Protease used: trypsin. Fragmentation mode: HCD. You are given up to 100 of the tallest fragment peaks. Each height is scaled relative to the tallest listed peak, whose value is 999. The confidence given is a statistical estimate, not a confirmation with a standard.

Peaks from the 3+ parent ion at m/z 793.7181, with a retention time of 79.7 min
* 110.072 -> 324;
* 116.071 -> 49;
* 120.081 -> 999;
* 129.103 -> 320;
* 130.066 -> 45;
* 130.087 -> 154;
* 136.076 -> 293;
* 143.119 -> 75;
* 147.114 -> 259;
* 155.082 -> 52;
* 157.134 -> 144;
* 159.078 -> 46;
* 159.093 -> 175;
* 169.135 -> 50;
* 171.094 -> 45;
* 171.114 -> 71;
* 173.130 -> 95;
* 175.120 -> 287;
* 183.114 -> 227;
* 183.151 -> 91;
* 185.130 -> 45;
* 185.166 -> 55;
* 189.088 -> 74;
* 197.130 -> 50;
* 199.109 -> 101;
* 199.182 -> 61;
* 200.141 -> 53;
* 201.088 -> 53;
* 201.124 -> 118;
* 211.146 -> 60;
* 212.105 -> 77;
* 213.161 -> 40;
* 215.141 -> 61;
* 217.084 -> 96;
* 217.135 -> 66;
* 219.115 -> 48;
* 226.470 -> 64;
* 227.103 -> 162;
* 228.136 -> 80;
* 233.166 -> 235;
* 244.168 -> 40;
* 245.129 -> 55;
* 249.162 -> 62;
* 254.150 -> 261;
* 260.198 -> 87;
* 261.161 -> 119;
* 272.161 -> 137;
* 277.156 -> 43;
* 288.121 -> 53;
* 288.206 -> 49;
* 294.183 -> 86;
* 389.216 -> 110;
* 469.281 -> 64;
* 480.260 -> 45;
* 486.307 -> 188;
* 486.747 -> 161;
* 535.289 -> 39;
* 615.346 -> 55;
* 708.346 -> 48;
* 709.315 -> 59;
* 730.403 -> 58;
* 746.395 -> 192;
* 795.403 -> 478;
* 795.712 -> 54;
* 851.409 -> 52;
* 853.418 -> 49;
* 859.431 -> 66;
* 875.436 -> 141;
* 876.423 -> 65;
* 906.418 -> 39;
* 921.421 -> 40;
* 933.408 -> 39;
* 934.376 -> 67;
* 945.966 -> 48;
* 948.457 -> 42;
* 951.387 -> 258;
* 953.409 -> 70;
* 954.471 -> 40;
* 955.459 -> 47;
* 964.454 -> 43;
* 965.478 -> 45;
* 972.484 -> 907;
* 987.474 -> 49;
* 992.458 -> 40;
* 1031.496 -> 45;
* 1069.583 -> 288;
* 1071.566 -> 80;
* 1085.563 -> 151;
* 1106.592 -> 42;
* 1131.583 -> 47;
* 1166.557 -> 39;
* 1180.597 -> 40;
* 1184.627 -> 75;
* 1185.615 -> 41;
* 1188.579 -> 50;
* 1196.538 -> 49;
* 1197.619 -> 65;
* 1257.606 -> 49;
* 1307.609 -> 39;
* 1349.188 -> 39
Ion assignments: 120.081 is Imm-F; 972.484 is y8; 175.120 is y1; 951.387 is b8; 233.166 is a2; 746.395 is y6; 486.307 is y4; 486.747 is y8++; 1085.563 is y9; 875.436 is y7; 261.161 is b2; 389.216 is b3; 1184.627 is y10; 934.376 is b8-NH3; 469.281 is y4-NH3; 615.346 is y5; 288.206 is y2; 955.459 is y8-NH3; 954.471 is y8-H2O
Best hit: FLQMSDDNPFVIPEMEPTLR (confident, 99%)
Modifications: none
Chemical formula: C106H163N25O33S2
Calculated monoisotopic mass: 2378.1287 Da
Error: +1.6 ppm
Matched intensity: 37%
Bonds covered: 12 of 19
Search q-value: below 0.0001
Residues the ladder does not order: F1-L2, M4-N8, P9-F10, P17-T18
Probably co-isolated: ISALSEAGVIYVM(ox)THDSIGLGEDGPTHQPIEHLASFR, 5+, precursor 793.60. Ions: 201.124 is b2; 272.161 is b3; 480.260 is y4; 730.403 is y6; 1069.583 is y9